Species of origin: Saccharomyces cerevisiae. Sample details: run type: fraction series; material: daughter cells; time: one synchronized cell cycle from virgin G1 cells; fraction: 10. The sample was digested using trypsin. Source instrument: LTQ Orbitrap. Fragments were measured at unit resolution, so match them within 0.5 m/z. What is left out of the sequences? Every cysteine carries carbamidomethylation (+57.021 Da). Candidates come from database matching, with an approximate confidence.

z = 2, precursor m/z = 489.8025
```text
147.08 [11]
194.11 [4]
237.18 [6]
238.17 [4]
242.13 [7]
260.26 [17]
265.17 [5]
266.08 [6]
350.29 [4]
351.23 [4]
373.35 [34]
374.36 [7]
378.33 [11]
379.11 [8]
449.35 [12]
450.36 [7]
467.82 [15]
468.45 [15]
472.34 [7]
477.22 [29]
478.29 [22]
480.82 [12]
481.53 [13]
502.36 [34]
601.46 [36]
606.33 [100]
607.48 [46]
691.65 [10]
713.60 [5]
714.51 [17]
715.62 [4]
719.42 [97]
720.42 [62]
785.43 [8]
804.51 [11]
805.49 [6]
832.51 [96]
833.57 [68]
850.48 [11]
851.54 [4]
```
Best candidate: VSYQKLLK 95%
Calculated mass: 977.5910 Da; Share of listed intensity explained: 53%; Cleavages seen: 5 of 7; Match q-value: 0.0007; Protein: Pre-mRNA-splicing factor 8 (PRP8, P33334); Residues: 520-527; Taxon: Saccharomyces cerevisiae; Measured neutral mass: 977.590 Da
Fragment annotation:
- b5, 606.33
- b6, 719.42
- b7, 832.51
- b5 M+1, 607.48
- y3, 373.35
- b4, 478.29
- y2, 260.26
- prec-H2O 2+, 480.82
- y1, 147.08
- a7, 804.51
- y2-H2O, 242.13
- y3 M+1, 374.36
- b3, 350.29